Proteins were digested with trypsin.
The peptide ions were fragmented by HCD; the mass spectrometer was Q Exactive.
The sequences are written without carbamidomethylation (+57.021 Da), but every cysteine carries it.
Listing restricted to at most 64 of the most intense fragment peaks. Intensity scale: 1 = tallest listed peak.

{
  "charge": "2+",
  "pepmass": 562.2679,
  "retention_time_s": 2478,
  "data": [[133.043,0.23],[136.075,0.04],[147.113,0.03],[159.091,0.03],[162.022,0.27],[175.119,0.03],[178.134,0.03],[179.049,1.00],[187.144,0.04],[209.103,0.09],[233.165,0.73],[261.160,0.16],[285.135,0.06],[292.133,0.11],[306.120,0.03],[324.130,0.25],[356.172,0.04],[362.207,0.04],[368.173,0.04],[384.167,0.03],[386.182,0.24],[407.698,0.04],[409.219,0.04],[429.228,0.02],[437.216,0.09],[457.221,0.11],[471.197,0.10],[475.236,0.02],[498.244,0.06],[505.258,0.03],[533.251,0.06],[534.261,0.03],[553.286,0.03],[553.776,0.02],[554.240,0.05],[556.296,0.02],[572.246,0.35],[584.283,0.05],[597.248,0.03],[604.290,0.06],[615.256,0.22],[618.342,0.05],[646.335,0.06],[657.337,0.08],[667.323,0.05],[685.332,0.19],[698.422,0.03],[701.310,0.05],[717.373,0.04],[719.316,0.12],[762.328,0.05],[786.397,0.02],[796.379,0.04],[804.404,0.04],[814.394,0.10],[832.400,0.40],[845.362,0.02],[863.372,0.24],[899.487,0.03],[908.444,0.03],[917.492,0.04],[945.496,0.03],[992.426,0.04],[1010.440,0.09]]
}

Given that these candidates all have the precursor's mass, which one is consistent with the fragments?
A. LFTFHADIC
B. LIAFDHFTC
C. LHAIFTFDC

The answer is A, LFTFHADIC.

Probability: 99%
Matched peaks:
133.043,imm. C(cam)
179.049,y1
209.103,internal-HA
233.165,a2
261.160,b2
285.135,internal-FH
292.133,y2
324.130,internal-HAD
356.172,internal-FHA
362.207,b3
368.173,internal-TFH-H2O
386.182,internal-TFH
407.698,b7-H2O(2+)
437.216,internal-HADI
457.221,internal-TFHA
471.197,internal-FHAD
533.251,internal-FTFH
597.248,y5-H2O
615.256,y5
618.342,a5
646.335,b5
717.373,b6
762.328,y6
804.404,a7
814.394,b7-H2O
832.400,b7
845.362,y7-H2O
863.372,y7
992.426,y8-H2O
1010.440,y8